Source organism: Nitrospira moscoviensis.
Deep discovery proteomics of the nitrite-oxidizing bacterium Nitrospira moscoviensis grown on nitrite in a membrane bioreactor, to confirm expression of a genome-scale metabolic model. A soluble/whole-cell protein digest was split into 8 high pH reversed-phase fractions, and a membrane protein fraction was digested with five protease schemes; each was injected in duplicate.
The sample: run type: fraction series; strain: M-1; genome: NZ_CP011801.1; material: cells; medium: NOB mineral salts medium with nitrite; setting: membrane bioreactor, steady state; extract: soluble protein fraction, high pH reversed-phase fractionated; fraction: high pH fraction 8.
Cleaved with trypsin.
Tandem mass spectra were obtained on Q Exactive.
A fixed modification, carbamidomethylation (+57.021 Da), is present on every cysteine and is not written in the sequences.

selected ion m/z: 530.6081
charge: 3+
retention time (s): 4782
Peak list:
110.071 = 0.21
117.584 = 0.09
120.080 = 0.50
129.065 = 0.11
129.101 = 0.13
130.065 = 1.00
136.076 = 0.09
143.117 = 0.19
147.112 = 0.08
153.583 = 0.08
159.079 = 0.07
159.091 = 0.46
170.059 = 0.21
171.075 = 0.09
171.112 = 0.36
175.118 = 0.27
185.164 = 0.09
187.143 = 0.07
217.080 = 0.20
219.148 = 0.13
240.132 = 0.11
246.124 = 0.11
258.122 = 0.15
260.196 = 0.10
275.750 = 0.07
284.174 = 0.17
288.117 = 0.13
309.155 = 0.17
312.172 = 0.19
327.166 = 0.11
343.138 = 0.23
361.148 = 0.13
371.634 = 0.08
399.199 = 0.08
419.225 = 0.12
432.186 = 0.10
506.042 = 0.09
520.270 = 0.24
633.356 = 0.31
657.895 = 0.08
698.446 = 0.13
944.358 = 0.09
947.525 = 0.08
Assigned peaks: Imm-W 159.091, y6+ 633.356, y5+ 520.270, b2+ 217.080, b3+ 288.117, y1-H2O+ 129.101, y4+ 419.225, y1+ 147.112
Candidates, best first: {"TDAWGLDVVITGSQK": 0.90}
Mods: none; Error: -4.5 ppm; Matched intensity: 22%; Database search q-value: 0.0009; Source protein: Serine-glyoxylate transaminase (sgaA, A0A0K2GGS4); Residues: 177-191; Protein's organism: Nitrospira moscoviensis; Observed mass: 1588.802 Da; Order not fixed by the main ion series: T1-D2, W4-V9, G12-Q14